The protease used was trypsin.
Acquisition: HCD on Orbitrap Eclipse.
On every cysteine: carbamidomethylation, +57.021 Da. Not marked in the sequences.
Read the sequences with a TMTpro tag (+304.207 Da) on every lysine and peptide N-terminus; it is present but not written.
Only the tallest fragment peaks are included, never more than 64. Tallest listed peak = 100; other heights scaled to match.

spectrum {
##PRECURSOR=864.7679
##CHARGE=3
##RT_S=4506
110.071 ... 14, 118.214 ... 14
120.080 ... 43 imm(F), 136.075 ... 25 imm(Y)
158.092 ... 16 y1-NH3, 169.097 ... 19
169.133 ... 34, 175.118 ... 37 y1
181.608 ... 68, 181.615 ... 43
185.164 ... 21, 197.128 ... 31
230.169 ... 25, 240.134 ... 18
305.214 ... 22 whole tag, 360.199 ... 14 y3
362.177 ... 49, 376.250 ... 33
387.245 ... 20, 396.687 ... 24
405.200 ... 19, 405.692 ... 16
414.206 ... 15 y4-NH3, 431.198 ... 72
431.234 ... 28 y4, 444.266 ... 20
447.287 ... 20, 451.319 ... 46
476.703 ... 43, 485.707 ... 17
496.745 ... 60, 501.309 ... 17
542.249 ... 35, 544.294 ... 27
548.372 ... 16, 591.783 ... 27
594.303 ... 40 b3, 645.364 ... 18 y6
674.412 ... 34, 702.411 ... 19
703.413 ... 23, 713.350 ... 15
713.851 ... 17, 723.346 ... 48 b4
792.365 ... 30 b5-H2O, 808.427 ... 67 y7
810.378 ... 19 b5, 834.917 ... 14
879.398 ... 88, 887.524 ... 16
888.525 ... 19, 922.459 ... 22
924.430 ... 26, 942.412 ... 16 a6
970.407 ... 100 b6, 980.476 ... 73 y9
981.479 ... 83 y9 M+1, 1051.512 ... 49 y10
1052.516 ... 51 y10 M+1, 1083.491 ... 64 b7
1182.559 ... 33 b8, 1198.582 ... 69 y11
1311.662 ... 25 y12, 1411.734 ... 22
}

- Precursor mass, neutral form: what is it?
  2591.282 Da = 3 × (m/z − 1.00728).

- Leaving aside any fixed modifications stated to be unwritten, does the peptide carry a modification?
  None.

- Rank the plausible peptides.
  {"SSDESCLVVLFAGDYTIANAR": "99%"}

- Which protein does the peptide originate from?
  Protein XRP2 (RP2, O75695), residues 231 to 251.

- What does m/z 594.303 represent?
  Peak m/z 594.303 -> b3: the first 3 residues (SSD), charge 1+.